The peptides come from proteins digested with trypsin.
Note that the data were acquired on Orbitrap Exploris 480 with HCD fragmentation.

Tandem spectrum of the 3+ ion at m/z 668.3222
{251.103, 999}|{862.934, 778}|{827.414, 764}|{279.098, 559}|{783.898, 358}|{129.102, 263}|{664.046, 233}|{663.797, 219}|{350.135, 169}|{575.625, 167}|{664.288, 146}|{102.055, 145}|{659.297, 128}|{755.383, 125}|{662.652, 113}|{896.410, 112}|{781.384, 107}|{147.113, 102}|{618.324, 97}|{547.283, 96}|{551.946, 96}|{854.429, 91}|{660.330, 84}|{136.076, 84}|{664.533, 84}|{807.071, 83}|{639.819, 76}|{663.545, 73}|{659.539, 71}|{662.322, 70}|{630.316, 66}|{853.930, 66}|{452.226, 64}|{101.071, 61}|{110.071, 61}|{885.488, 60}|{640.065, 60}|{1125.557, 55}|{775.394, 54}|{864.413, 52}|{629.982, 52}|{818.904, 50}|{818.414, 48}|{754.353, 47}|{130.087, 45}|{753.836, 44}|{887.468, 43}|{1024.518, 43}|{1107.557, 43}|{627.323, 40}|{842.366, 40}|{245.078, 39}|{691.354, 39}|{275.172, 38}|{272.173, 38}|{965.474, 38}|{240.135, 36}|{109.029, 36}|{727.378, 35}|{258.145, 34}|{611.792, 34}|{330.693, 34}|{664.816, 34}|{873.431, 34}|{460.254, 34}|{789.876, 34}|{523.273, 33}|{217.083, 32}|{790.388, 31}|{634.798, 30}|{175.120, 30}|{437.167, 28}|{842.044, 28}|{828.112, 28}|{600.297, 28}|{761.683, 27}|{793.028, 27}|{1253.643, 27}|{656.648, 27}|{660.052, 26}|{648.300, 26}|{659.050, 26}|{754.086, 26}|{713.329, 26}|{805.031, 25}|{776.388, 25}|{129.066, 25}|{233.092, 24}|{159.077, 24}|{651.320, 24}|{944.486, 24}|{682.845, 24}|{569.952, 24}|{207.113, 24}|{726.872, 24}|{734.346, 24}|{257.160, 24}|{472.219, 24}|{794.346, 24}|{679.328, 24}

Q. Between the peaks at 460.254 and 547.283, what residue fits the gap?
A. The step is 87.029; serine (S) has residue mass 87.032 and matches it.

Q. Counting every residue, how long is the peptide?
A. Number of residues: 20.

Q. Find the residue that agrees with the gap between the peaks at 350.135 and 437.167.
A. The gap is 87.032, which matches serine (S), residue mass 87.032.

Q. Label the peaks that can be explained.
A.
147.113	y1 +K
275.172	y2 +Q
460.254	y5 +GGA
547.283	y6 +S
618.324	y7 +A
781.384	y8 +Y
896.410	y9 +D
1024.518	y10 +K
1125.557	y11 +T
1253.643	y12 +K
627.323	y12(2+)
691.354	y13(2+) +Q
726.872	y14(2+) +A
755.383	y15(2+) +G
783.898	y16(2+) +G
827.414	y17(2+) +S
551.946	y17(3+)
862.934	y18(2+) +A
575.625	y18(3+)
629.982	y19(3+) +Y
279.098	b2 +DY
350.135	b3 +A
437.167	b4 +S
1107.557	b11
611.792	b12(2+) +D
129.102	y1-H2O
130.087	y1-NH3
257.160	y2-H2O
258.145	y2-NH3
682.845	y13-NH3(2+)
775.394	y16-NH3(2+)
818.414	y17-H2O(2+)
818.904	y17-NH3(2+)
853.930	y18-H2O(2+)
854.429	y18-NH3(2+)
251.103	a2
662.322	precursor-H2O(3+)
662.652	precursor-NH3(3+)
129.066	int(GA)
159.077	int(AS)
101.071	imm(Q)
136.076	imm(Y)
630.316	y19(3+)+i
727.378	y14(2+)+i

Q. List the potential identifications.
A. {"DYASGGAQKTKDYASGGAQK": "secure"}